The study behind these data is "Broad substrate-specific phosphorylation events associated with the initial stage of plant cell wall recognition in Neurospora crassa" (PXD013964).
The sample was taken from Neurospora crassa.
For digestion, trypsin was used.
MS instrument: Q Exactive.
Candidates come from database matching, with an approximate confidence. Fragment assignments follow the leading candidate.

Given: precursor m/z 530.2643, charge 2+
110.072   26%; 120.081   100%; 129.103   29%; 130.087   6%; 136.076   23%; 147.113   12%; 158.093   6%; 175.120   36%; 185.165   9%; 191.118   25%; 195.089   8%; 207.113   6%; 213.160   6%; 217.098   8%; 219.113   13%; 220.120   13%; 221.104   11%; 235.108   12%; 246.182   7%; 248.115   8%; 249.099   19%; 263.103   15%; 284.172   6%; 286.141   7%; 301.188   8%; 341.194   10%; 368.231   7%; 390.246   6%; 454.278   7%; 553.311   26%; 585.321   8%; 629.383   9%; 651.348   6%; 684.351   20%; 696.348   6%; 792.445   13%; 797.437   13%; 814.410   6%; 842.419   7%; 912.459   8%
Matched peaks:
* 175.120 = y1 +R
* 390.246 = y3 +SK
* 553.311 = y4 +Y
* 684.351 = y5 +M
* 797.437 = y6 +L
* 912.459 = y7 +D
* 263.103 = b2 +FD
* 158.093 = y1-NH3
* 235.108 = a2
* 120.081 = immonium F
* 136.076 = immonium Y
Putative peptide: FDLMYSKR
Certainty: 0.90
Modifications: none
Formula: C48H74N12O13S
Calculated monoisotopic mass: 1058.5219 Da
Share of listed intensity explained: 46%
Bond coverage: 6 of 7
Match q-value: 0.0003
Measured neutral mass: 1058.514 Da
Order not fixed by the main ion series: S6-K7